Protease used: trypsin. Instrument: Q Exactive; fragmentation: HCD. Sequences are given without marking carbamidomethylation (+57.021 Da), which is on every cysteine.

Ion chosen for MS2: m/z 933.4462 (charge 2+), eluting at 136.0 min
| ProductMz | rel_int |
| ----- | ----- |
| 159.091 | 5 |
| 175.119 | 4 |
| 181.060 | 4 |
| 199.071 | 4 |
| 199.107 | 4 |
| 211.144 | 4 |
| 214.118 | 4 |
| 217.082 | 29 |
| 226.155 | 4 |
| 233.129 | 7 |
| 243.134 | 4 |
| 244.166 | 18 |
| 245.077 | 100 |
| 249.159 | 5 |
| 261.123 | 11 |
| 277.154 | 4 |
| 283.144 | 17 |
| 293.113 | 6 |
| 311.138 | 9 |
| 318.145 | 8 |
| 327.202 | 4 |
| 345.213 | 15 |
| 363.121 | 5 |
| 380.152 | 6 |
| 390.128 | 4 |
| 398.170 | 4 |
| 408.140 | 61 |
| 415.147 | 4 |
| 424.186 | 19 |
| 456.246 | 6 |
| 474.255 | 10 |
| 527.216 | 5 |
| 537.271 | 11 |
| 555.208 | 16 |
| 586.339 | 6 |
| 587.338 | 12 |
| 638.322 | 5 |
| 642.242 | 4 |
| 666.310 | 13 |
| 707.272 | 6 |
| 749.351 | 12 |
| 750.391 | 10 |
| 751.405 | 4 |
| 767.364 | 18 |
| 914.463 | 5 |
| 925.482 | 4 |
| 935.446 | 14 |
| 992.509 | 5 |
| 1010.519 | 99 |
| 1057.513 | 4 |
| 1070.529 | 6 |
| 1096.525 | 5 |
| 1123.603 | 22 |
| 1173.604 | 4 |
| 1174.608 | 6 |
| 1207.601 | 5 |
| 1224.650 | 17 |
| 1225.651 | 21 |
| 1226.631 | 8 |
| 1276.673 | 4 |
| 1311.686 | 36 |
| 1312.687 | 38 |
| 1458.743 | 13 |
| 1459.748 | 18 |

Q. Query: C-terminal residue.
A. It is lysine (K).

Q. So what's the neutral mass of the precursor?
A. 1864.878 Da. Working: subtract the proton mass 1.00728 from the m/z, then multiply by 2.

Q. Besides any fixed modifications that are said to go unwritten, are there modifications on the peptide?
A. No, nothing to report.

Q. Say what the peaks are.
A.
244.166 y2
345.213 y3
474.255 y4
587.338 y5
1010.519 y8
1123.603 y9
1224.650 y10
1311.686 y11
1458.743 y12
245.077 b2
408.140 b3
555.208 b4
642.242 b5
226.155 y2-H2O
327.202 y3-H2O
456.246 y4-H2O
992.509 y8-H2O
390.128 b3-H2O
217.082 a2
527.216 a4
199.107 int. TP
211.144 int. LP
233.129 int. PY-CO
243.134 int. IE
249.159 int. YI-CO
261.123 int. PY
277.154 int. YI
283.144 int. YF-CO
293.113 int. EY
311.138 int. YF
398.170 int. YFS
424.186 int. PYY
537.271 int. LPYY
666.310 int. PYYIE
767.364 int. PYYIET
1225.651 y10 iso1
1312.687 y11 iso1
1459.748 y12 iso1

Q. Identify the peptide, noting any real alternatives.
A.
- DEYFSTLPYYIETPK - secure